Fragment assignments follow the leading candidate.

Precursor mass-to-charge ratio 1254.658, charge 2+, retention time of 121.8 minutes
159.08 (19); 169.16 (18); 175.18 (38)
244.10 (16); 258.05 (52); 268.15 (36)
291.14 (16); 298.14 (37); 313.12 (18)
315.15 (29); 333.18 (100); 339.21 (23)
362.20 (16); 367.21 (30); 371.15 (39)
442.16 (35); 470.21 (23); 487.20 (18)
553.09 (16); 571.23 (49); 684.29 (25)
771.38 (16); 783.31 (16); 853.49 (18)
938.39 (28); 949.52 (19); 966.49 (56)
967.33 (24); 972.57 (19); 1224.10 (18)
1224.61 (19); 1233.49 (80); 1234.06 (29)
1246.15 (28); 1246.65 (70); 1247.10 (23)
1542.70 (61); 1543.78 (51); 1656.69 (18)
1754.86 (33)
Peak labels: 333.18 = y3, 1542.70 = y14, 966.49 = b9, 1543.78 = y14 M+1, 175.18 = y1, 1754.86 = y16, 315.15 = y3-H2O, 938.39 = a9, 967.33 = b9 M+1, 470.21 = b4-NH3, 949.52 = b9-NH3, 972.57 = y9, 853.49 = b8, 487.20 = b4, 313.12 = b3-H2O, 244.10 = y2-H2O
Candidates, best first:
1. (carb)-EGTRPAVVIPTNEELVIAQDASR (30%)
2. other (70%)
Observed mass: 2507.301 Da

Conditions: The biological material was derived from Escherichia coli. Experimental condition: material: cells. Protease used: trypsin. The instrument was Orbitrap Fusion Lumos. Expect fragment mass errors of up to 0.5 m/z.